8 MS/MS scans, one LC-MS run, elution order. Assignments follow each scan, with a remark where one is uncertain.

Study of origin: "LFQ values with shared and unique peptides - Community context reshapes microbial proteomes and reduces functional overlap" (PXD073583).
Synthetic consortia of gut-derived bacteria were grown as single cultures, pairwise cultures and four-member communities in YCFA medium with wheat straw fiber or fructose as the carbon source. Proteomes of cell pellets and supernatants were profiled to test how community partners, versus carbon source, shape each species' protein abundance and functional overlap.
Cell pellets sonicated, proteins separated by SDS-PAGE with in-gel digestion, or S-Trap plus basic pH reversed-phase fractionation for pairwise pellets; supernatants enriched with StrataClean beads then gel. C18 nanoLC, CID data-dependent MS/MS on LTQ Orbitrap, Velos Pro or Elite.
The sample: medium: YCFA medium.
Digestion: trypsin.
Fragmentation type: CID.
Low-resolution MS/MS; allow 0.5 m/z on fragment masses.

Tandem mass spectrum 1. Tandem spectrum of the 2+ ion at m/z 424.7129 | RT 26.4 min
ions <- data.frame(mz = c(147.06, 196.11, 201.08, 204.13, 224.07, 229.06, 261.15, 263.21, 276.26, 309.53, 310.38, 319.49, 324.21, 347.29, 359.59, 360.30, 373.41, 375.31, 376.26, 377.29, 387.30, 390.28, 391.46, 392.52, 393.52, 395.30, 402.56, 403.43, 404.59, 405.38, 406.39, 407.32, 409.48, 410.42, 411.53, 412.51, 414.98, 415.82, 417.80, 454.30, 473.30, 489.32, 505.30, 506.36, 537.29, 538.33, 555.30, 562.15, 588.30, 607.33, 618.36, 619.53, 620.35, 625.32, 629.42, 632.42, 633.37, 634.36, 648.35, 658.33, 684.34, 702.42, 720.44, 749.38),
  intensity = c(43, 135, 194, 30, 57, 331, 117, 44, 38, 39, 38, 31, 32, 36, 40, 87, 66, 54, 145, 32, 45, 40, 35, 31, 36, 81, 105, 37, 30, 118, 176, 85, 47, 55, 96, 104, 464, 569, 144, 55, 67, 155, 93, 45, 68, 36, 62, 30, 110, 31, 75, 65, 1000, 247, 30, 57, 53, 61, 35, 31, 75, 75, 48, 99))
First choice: VEMLN(+0.98)NK (very likely, 95%)
Peak identities: 147.06 is y1 | 201.08 is a2 | 229.06 is b2 | 261.15 is y2 | 360.30 is b3 | 376.26 is y3 | 377.29 is y3+i | 415.82 is p-H2O^2 | 473.30 is b4 | 489.32 is y4 | 588.30 is b5 | 620.35 is y5 | 684.34 is b6-H2O | 702.42 is b6 | 749.38 is y6

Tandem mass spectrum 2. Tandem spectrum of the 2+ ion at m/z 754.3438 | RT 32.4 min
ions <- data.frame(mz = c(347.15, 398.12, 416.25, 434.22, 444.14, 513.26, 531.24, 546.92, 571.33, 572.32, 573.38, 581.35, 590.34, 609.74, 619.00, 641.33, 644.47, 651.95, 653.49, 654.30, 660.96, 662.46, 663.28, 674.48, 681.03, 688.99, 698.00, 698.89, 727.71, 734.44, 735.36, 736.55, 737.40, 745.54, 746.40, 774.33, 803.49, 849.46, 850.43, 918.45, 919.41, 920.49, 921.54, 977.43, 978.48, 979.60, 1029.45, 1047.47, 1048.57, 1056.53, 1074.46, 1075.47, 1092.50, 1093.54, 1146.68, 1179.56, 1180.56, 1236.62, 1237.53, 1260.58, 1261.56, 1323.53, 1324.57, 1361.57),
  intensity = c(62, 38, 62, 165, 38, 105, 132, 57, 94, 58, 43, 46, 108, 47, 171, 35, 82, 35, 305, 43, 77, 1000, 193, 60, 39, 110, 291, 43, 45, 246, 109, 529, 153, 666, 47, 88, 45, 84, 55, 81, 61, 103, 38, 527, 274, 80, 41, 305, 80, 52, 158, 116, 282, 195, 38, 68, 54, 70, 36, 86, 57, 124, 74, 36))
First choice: IASGSN(+0.98)GADYHWTK (near certain, 99%)
Peak identities: 398.12 is b5-H2O | 434.22 is y3 | 513.26 is b6-H2O | 531.24 is b6 | 546.92 is y9^2 | 571.33 is y4 | 590.34 is y10^2 | 619.00 is y11^2 | 641.33 is b8-H2O | 653.49 is y12-H2O^2 | 662.46 is y12^2 | 688.99 is y13-H2O^2 | 698.00 is y13^2 | 734.44 is y5 | 735.36 is y5+i | 745.54 is p-H2O^2 | 774.33 is b9 | 849.46 is y6 | 850.43 is y6+i | 920.49 is y7 | 921.54 is y7+i | 977.43 is y8 | 978.48 is y8+i | 1056.53 is b11-H2O | 1074.46 is b11 | 1092.50 is y9 | 1093.54 is y9+i | 1179.56 is y10 | 1180.56 is y10+i | 1236.62 is y11 | 1237.53 is y11+i | 1260.58 is b12 | 1261.56 is b12+i | 1323.53 is y12 | 1324.57 is y12+i | 1361.57 is b13

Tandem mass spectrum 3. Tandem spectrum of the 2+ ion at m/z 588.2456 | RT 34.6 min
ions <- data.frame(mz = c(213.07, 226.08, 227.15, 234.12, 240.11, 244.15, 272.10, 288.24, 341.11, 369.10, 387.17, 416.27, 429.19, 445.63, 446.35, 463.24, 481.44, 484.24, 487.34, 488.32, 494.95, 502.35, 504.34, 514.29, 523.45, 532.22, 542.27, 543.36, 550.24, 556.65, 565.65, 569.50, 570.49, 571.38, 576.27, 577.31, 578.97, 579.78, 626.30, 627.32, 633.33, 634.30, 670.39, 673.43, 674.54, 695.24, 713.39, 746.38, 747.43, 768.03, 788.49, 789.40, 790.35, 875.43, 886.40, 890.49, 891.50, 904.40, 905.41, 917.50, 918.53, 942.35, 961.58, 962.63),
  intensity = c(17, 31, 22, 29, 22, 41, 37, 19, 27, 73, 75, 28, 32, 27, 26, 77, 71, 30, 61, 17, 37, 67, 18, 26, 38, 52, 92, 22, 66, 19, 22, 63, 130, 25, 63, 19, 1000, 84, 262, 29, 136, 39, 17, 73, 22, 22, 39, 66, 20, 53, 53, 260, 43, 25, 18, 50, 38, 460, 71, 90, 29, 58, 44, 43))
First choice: N(+0.98)GVDYYNDSK (near certain, 99%)
Peak identities: 234.12 is y2 | 244.15 is a3 | 272.10 is b3 | 369.10 is b4-H2O | 387.17 is b4 | 463.24 is y4 | 532.22 is b5-H2O | 550.24 is b5 | 578.97 is p-H2O^2 | 626.30 is y5 | 627.32 is y5+i | 695.24 is b6-H2O | 713.39 is b6 | 789.40 is y6 | 790.35 is y6+i | 886.40 is y7-H2O | 904.40 is y7 | 905.41 is y7+i | 942.35 is b8

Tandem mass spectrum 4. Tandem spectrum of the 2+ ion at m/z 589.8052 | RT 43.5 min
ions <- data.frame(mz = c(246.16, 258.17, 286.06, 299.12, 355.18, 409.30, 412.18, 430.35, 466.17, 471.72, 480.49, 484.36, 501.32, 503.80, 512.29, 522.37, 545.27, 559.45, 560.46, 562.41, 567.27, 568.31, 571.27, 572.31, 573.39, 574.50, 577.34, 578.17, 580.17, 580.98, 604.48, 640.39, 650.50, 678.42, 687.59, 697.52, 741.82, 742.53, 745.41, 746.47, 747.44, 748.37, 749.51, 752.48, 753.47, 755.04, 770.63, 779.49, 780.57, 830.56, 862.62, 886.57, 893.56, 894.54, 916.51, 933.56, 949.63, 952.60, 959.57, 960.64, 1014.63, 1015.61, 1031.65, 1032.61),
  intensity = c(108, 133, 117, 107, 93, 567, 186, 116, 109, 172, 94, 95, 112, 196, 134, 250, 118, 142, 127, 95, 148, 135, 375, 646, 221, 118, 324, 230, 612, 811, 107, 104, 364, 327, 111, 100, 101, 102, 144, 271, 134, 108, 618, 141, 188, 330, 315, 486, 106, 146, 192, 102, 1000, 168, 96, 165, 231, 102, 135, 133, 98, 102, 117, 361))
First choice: N(+0.98)GINEQIYVK (very likely, 95%)
Peak identities: 246.16 is y2 | 258.17 is a3 | 409.30 is y3 | 501.32 is a5 | 512.29 is b5-NH3 | 522.37 is y4 | 580.98 is p-H2O^2 | 650.50 is y5 | 752.48 is b7-H2O | 753.47 is b7-NH3 | 779.49 is y6 | 780.57 is y6+i | 893.56 is y7 | 894.54 is y7+i | 916.51 is b8-NH3 | 933.56 is b8 | 1014.63 is b9-H2O | 1032.61 is b9

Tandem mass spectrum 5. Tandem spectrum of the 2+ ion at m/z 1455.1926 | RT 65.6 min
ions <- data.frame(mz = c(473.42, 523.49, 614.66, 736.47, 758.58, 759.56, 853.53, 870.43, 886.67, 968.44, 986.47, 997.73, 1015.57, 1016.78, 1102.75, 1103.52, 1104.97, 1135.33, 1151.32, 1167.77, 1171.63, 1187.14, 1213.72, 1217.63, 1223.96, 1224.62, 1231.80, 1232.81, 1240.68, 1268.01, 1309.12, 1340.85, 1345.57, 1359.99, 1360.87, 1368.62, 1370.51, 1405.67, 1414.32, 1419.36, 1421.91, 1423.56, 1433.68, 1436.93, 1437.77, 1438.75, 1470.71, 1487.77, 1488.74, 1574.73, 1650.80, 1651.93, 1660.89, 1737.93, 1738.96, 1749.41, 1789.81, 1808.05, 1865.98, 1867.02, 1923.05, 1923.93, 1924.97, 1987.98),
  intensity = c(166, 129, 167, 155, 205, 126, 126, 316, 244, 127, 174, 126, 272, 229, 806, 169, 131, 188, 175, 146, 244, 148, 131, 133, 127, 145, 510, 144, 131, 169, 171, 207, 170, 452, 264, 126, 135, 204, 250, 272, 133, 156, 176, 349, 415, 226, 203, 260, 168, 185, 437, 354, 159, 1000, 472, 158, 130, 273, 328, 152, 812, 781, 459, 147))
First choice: ATTTTTDFFGQSYQ(+0.98)QESEGAGSGIIIAK (toss-up, 45%); or ATTTTTDFFGQSYQQESEGAGSGIIIAK isolated at M+1 (long shot, 25%); or ATTTTTDFFGQSYQQ(+0.98)ESEGAGSGIIIAK (long shot, 25%)
Peak identities for the leading candidate: 614.66 is y6 | 758.58 is y8 | 759.56 is y8+i | 870.43 is y17^2 | 886.67 is y10 | 986.47 is b9 | 997.73 is y11-H2O | 1015.57 is a10 or y11 | 1102.75 is y12 | 1171.63 is b11 | 1213.72 is y13-H2O | 1217.63 is y23^2 | 1231.80 is y13 | 1232.81 is y13+i | 1240.68 is b12-H2O | 1359.99 is y14 | 1360.87 is y14+i | 1651.93 is y16 | 1660.89 is b15-H2O | 1738.96 is y17 | 1789.81 is b16-H2O | 1867.02 is y18

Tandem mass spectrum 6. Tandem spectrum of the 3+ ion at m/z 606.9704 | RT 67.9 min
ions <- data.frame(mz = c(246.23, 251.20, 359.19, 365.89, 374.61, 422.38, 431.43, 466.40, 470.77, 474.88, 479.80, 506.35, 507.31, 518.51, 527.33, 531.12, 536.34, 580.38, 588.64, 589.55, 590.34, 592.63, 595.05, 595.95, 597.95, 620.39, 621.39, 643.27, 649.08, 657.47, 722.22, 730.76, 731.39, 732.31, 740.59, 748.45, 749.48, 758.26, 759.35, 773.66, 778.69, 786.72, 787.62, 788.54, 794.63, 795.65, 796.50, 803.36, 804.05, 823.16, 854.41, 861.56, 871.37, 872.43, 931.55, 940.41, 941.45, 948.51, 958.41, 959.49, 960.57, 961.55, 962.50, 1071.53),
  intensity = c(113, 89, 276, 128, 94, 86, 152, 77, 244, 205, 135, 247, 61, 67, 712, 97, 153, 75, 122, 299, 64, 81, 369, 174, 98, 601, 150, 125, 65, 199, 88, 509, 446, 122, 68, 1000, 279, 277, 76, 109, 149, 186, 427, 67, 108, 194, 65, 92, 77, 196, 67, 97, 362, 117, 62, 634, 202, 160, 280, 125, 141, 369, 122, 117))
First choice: VNN(+0.98)GQEDISIQNFIAR (very likely, 85%); or VN(+0.98)NGQEDISIQNFIAR (long shot, 5%); or VNNGQ(+0.98)EDISIQNFIAR (long shot, 5%)
The doubt is over which residue is modified.
Peak identities for the leading candidate: 246.23 is y2 | 359.19 is y3 | 431.43 is y7^2 | 470.77 is b9-H2O^2 | 474.88 is y8^2 | 479.80 is b9^2 | 506.35 is y4 | 507.31 is y4+i | 527.33 is b10-H2O^2 | 536.34 is b10^2 | 620.39 is y5 | 621.39 is y5+i | 643.27 is b6 | 657.47 is b12^2 | 730.76 is b13^2 | 748.45 is y6 | 749.48 is y6+i | 758.26 is b7 | 759.35 is b7+i | 787.62 is b14^2 | 803.36 is y14^2 | 823.16 is b15^2 | 854.41 is b8-NH3 | 861.56 is y7 | 871.37 is b8 | 872.43 is b8+i | 931.55 is y8-NH3 | 940.41 is b9-H2O | 941.45 is b9-H2O+i | 948.51 is y8 | 958.41 is b9 | 959.49 is b9+i | 1071.53 is b10

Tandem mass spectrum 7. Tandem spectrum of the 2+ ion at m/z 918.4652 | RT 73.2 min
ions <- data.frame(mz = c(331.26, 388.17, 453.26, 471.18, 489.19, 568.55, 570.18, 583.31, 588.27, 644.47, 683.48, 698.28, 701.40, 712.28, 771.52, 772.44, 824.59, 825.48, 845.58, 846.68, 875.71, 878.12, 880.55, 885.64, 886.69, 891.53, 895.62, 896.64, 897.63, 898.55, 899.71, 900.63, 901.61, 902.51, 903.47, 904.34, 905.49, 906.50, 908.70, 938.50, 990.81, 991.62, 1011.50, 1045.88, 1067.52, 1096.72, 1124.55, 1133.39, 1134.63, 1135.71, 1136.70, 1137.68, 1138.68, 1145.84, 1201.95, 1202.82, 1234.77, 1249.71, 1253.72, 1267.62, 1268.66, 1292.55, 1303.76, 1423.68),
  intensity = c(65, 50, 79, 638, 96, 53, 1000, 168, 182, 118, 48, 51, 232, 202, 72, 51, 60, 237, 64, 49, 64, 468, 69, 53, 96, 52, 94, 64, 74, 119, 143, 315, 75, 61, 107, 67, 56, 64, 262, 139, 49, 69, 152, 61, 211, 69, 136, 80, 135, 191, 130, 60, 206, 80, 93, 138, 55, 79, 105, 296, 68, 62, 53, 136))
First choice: IGLEGVEAELIEN(+0.98)GYTK (very likely, 90%)
Peak identities: 453.26 is b5-NH3 | 570.18 is y10^2 | 583.31 is y5 | 698.28 is b7 | 712.28 is y6 | 825.48 is y7 | 880.55 is b9-H2O | 898.55 is b9 | 938.50 is y8 | 1011.50 is b10 | 1067.52 is y9 | 1096.72 is a11 | 1124.55 is b11 | 1138.68 is y10 | 1249.71 is y11-H2O | 1253.72 is b12 | 1267.62 is y11 | 1268.66 is y11+i | 1423.68 is y13

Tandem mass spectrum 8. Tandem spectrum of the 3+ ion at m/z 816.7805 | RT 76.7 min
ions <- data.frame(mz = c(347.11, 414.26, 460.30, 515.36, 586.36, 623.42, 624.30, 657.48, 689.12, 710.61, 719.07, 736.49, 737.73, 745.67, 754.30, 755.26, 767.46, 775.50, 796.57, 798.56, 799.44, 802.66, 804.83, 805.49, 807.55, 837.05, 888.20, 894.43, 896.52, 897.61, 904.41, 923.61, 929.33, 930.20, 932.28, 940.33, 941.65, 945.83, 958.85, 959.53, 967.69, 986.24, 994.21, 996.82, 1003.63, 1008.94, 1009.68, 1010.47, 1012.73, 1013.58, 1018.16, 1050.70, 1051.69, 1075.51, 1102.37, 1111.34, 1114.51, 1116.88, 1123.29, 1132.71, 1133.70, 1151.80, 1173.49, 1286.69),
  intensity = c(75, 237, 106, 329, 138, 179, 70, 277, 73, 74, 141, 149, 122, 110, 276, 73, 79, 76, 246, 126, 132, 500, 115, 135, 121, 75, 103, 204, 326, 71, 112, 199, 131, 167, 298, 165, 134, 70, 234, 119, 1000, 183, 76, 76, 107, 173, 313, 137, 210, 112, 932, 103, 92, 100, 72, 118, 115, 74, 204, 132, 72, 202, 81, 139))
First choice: NLDTLLHPQFDAAALK(+43.01)AATPLGK (likely, 70%); or NLDTLLHPQFDAAALK(+43.01)AATPIGK (long shot, 20%)
Mass alone cannot separate the I and L versions.
Peak identities for the leading candidate: 414.26 is y4 | 515.36 is y5 | 586.36 is y6 | 657.48 is y7 | 719.07 is b13^2 | 745.67 is b14-H2O^2 | 754.30 is b14^2 | 807.55 is b7 | 896.52 is b16^2 | 904.41 is b8 | 932.28 is b17^2 | 941.65 is y9 | 967.69 is b18^2 | 994.21 is y19-H2O^2 | 1012.73 is y10 | 1013.58 is y10+i | 1018.16 is b19^2 | 1102.37 is y21-H2O^2 | 1111.34 is y21^2 | 1123.29 is b21^2 | 1151.80 is b22^2